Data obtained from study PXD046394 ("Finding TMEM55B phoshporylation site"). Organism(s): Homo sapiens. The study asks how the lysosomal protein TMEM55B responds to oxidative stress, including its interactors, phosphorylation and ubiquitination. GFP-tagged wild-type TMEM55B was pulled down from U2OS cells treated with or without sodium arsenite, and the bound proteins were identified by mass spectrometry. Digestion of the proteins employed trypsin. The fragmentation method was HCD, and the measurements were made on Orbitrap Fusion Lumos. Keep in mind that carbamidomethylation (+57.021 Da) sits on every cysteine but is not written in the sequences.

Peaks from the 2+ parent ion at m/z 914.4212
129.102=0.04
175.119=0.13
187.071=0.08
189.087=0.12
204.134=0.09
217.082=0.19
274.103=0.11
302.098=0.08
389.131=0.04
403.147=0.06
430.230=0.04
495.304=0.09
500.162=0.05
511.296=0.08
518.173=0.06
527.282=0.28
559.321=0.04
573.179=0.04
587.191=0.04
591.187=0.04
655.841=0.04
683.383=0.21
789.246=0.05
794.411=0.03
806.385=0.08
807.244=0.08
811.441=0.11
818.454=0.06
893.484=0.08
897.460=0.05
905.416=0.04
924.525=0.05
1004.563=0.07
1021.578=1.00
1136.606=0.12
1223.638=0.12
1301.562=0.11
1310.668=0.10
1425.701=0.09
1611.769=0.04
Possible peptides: {"SEGEDSSDPLQRPPEGK": "almost certain, 99%"}
Modified residues: none | Formula: C74H118N22O32 | Calculated mass: 1826.8282 Da | Precursor mass error: -0.2 ppm | Share of listed intensity explained: 86% | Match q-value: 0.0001 | Protein match: Melanoma-associated antigen C1 (MAGEC1, O60732) | Measured neutral mass: 1826.828 Da | Residues whose order the peaks leave open: S1-E2, P14-E15, G16-K17
Fragment annotation: 1021.578 [y9], 527.282 [y5], 683.383 [y6], 217.082 [b2], 1223.638 [y11], 1136.606 [y10], 189.087 [a2], 274.103 [b3], 811.441 [y7], 1301.562 [b12], 1310.668 [y12], 1425.701 [y13], 495.304 [PLQR internal], 204.134 [y2], 187.071 [EG internal], 511.296 [y9^2+], 302.098 [GED internal], 806.385 [y15^2+], 403.147 [b4], 518.173 [b5], 789.246 [b8-H2O], 500.162 [b5-H2O], 924.525 [y8], 430.230 [y4], 587.191 [b6-H2O], 1611.769 [y15], 905.416 [prec-H2O^2+], 129.102 [y1-H2O], 389.131 [GEDS internal], 655.841 [y12^2+], 794.411 [y7-NH3]